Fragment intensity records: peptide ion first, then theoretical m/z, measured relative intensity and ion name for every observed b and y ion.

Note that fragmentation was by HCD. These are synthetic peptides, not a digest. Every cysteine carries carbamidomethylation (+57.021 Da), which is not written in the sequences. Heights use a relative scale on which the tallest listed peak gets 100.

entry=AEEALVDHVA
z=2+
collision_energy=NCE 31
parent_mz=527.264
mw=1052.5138
# Mass | abundance | Ion
189.123 | 2 | y2
201.087 | 100 | b2
270.642 | 1 | y5++
326.182 | 21 | y3
327.184 | 7 | y6++
330.130 | 31 | b3
362.703 | 1 | y7++
401.167 | 15 | b4
427.224 | 1 | y8++
441.209 | 33 | y4
482.740 | 1 | b9++
514.251 | 3 | b5
540.278 | 39 | y5
613.319 | 1 | b6
653.362 | 27 | y6
724.399 | 26 | y7
728.346 | 1 | b7
853.441 | 31 | y8
865.405 | 2 | b8
964.473 | 2 | b9
982.484 | 1 | y9

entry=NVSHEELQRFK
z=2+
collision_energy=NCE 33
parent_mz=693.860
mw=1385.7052
# Mass | abundance | Ion
147.113 | 8 | y1
214.119 | 36 | b2
284.130 | 5 | b5++
294.181 | 7 | y2
301.151 | 10 | b3
438.210 | 13 | b4
450.282 | 15 | y3
475.259 | 2 | y7++
543.788 | 59 | y8++
547.273 | 12 | b9++
567.252 | 15 | b5
578.341 | 14 | y4
587.304 | 100 | y9++
620.807 | 8 | b10++
636.838 | 16 | y10++
691.425 | 27 | y5
696.295 | 12 | b6
809.379 | 5 | b7
820.468 | 45 | y6
937.437 | 2 | b8
949.510 | 64 | y7
1086.569 | 31 | y8
1093.538 | 2 | b9
1173.601 | 64 | y9

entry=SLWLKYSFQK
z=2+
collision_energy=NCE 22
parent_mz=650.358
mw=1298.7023
# Mass | abundance | Ion
147.113 | 13 | y1
201.123 | 10 | b2
275.171 | 3 | y2
387.203 | 29 | b3
500.287 | 13 | b4
509.272 | 7 | y4
550.300 | 100 | y8++
606.842 | 7 | y9++
672.335 | 25 | y5
791.445 | 4 | b6
800.430 | 28 | y6
878.477 | 4 | b7
913.514 | 35 | y7
1025.546 | 3 | b8
1099.594 | 22 | y8
1153.604 | 9 | b9

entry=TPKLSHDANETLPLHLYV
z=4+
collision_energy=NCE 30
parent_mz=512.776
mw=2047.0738
# Mass | abundance | Ion
118.086 | 13 | y1
199.108 | 6 | b2
281.150 | 9 | y2
327.203 | 2 | b3
365.181 | 3 | b10+++
371.218 | 34 | y6++
390.206 | 10 | b7++
398.863 | 2 | b11+++
425.725 | 17 | b8++
482.746 | 50 | b9++
527.319 | 2 | b5
531.293 | 15 | y4
547.267 | 100 | b10++
552.290 | 16 | b15+++
589.984 | 2 | b16+++
597.791 | 78 | b11++
644.377 | 3 | y5
654.333 | 11 | b12++
664.378 | 3 | b6
702.859 | 3 | b13++
741.429 | 86 | y6
759.402 | 8 | b14++
779.405 | 6 | b7
850.442 | 7 | b8
854.513 | 2 | y7

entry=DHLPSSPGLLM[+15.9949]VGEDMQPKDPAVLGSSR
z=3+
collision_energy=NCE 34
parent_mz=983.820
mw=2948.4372
# Mass | abundance | Ion
175.119 | 10 | y1
253.093 | 100 | b2
349.183 | 3 | y3
366.177 | 57 | b3
406.204 | 7 | y4
519.289 | 9 | y5
786.447 | 59 | y8
893.444 | 4 | y17++
901.474 | 7 | y9
1126.621 | 22 | y11
1157.083 | 7 | y22++
1385.721 | 9 | y13
1686.812 | 4 | y16
1785.880 | 4 | y17

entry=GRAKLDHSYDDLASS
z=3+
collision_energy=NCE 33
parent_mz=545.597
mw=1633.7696
# Mass | abundance | Ion
106.050 | 22 | y1
193.082 | 47 | y2
214.130 | 2 | b2
264.119 | 1 | y3
285.167 | 1 | b3
321.190 | 1 | b6++
389.720 | 8 | b7++
413.262 | 2 | b4
433.236 | 7 | b8++
514.767 | 6 | b9++
526.346 | 1 | b5
572.281 | 11 | b10++
629.794 | 100 | b11++
641.373 | 7 | b6
686.336 | 51 | b12++
721.855 | 30 | b13++
765.371 | 2 | b14++
778.432 | 3 | b7
865.464 | 1 | b8
1028.527 | 1 | b9
1143.554 | 1 | b10
1258.581 | 1 | b11

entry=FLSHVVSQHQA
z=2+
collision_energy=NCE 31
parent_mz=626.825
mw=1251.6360
# Mass | abundance | Ion
218.114 | 77 | y2
496.749 | 66 | y9++
518.272 | 86 | b9++
570.263 | 64 | y5
584.319 | 76 | b5
669.331 | 100 | y6
898.478 | 94 | b8
992.491 | 65 | y9

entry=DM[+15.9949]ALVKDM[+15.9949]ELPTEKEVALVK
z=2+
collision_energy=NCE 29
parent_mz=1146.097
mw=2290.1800
# Mass | abundance | Ion
147.113 | 6 | y1
246.181 | 9 | y2
263.070 | 28 | b2
334.107 | 100 | b3
359.265 | 17 | y3
430.302 | 31 | y4
447.191 | 84 | b4
529.371 | 21 | y5
546.259 | 35 | b5
658.413 | 20 | y6
786.508 | 19 | y7
789.381 | 23 | b7
873.471 | 33 | y15++
881.916 | 15 | b15++
923.006 | 15 | y16++
931.450 | 13 | b16++
1023.510 | 24 | b18++
1065.459 | 16 | b9
1073.045 | 16 | b19++
1088.584 | 32 | y19++
1113.651 | 75 | y10
1178.543 | 30 | b10
1226.735 | 22 | y11

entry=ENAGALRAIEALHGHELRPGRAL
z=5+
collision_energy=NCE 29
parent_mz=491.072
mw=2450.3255
# Mass | abundance | Ion
132.102 | 22 | y1
244.093 | 5 | b2
257.161 | 2 | y5++
391.753 | 39 | y7++
414.899 | 31 | y11+++
452.593 | 10 | y12+++
456.275 | 3 | y8++
476.272 | 17 | y13+++
519.287 | 21 | y14+++
524.804 | 13 | y9++
553.315 | 100 | y10++
556.981 | 5 | y15+++
580.660 | 8 | y16+++
621.844 | 38 | y11++
678.386 | 12 | y12++
713.075 | 10 | y20+++
713.905 | 8 | y13++
778.426 | 5 | y14++